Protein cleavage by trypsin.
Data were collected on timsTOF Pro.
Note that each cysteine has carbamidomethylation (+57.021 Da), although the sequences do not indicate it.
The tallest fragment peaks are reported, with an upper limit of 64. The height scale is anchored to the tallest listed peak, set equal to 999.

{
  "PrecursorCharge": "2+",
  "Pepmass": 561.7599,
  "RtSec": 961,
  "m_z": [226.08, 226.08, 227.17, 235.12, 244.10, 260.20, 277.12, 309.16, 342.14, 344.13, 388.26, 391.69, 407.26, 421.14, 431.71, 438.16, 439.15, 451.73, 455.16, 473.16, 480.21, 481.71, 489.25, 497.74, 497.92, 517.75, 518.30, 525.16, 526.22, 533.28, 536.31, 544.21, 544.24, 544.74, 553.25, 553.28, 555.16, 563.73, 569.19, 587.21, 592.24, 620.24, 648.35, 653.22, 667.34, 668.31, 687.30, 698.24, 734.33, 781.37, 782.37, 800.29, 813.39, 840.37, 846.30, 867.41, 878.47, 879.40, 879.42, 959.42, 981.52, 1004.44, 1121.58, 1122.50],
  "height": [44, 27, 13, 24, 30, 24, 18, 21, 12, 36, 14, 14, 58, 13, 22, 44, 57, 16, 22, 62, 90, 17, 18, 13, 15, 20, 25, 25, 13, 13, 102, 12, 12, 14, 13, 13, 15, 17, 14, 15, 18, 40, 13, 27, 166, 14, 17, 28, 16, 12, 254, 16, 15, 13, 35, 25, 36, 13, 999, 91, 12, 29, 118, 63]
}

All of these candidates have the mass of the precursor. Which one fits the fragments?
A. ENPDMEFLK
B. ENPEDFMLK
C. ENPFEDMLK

The answer is A. Matched b and y ions by option: 9 for A, 5 for B and 5 for C.

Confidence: 0.99
Assignments: y2 (260.20), y3 (407.26), y4 (536.31), y5 (667.34), y6 (782.37), y6++ (391.69), y7 (879.42), b2 (244.10), b5 (587.21), y4-H2O (518.30), y7-NH3++ (431.71), b2-H2O (226.08), b4-H2O (438.16), b4-NH3 (439.15), b5-H2O (569.19), b6-H2O (698.24), b7-NH3 (846.30), precursor-NH3++ (553.25), precursor (1122.50), internal-EF (277.12), internal-PDM (344.13), internal-PDME (473.16), internal-PDMEF (620.24)